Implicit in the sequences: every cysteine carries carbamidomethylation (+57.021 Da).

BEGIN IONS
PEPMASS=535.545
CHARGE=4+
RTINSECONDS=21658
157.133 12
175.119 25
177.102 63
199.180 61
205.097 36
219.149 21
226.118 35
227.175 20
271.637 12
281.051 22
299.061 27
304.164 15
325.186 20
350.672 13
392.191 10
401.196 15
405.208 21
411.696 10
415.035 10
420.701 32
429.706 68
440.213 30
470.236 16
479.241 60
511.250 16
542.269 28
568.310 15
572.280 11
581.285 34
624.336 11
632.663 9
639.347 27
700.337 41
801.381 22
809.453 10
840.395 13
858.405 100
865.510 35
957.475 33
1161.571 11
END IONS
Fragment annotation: 175.119: y1 +R, 304.164: y2 +E, 405.208: y3 +T, 542.269: y4 +H, 271.637: y4++, 700.337: y6 +GT, 350.672: y6++, 801.381: y7 +T, 401.196: y7++, 858.405: y8 +G, 429.706: y8++, 957.475: y9 +V, 479.241: y9++, 1161.571: y11 +GF, 581.285: y11++, 227.175: b2 +IL, 865.510: b8, 392.191: y7-H2O++, 840.395: y8-H2O, 420.701: y8-H2O++, 470.236: y9-H2O++, 572.280: y11-H2O++, 199.180: a2, 177.102: internal GF-CO, 205.097: internal GF, 226.118: internal PQ, 325.186: internal PQV, 440.213: internal PQVD, 511.250: internal PQVDA, 624.336: internal PQVDAI
Plausible peptides: {"ILKPQVDAIGFVGTGTHTER": "high, 99%"}
Modifications: none | Calculated monoisotopic mass: 2138.1484 Da | Matched intensity: 85% | Bond coverage: 11 of 19 | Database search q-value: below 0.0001 | Protein match: Aminopeptidase (TRIADDRAFT_63531, B3RHX6) | Position in protein: 760-779 | Residues whose order the peaks leave open: K3-A8, G10-F11, G15-T16

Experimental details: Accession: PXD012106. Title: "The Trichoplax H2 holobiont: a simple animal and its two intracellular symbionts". The sample analysed here came from Trichoplax sp. H2. The sample: material: whole animals. The protein sample was treated with trypsin for digestion. The peptide ions were fragmented by HCD; the mass spectrometer was Q Exactive.